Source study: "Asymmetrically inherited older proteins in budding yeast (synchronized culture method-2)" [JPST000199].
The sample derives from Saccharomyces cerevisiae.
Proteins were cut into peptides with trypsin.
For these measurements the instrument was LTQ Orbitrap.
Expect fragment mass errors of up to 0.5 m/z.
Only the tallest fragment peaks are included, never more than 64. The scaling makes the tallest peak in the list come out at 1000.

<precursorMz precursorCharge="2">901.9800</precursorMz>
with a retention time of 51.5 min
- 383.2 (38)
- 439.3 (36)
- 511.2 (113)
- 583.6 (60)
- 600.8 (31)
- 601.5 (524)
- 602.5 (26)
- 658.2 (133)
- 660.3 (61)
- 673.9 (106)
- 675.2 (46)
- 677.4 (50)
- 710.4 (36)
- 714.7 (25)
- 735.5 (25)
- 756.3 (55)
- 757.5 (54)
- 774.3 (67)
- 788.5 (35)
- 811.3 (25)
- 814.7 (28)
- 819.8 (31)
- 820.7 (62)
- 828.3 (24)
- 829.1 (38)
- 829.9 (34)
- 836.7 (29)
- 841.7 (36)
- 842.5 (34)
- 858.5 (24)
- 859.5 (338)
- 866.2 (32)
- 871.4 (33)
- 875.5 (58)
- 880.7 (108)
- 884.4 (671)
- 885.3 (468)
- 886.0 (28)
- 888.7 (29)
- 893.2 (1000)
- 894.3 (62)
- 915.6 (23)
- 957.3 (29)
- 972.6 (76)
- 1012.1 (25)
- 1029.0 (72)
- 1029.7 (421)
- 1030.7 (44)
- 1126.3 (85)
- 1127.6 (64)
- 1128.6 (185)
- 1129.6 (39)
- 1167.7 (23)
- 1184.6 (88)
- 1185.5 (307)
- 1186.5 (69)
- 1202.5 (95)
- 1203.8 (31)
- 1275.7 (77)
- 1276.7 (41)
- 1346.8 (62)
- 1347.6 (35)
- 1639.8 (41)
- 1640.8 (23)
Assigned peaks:
439.3 → b4-H2O
511.2 → b5-NH3
601.5 → y5
602.5 → y5 isotope
658.2 → b6-NH3
673.9 → y13++
675.2 → b6
714.7 → y6
756.3 → b7-H2O
774.3 → b7
788.5 → y15++
828.3 → y7
871.4 → b9-NH3
893.2 → p-H2O++
915.6 → y8
972.6 → y9
1029.7 → y10
1030.7 → y10 isotope
1128.6 → y11
1129.6 → y11 isotope
1184.6 → b12-H2O
1185.5 → b12-NH3
1186.5 → b12-NH3 isotope
1202.5 → b12
1275.7 → y12
1276.7 → y12 isotope
1346.8 → y13
First choice: QVNDAFVGGSNIPHTLK[Label:13C(6)] (almost certain)
Chemical formula: C73[13C]6H125N23O25; Mass error: +2.0 ppm; Backbone bonds with an ion: 10 of 16; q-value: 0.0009; Organism: Saccharomyces cerevisiae; Measured neutral mass: 1801.945 Da; Residues whose order the peaks leave open: Q1-V2, N3-D4, P13-K17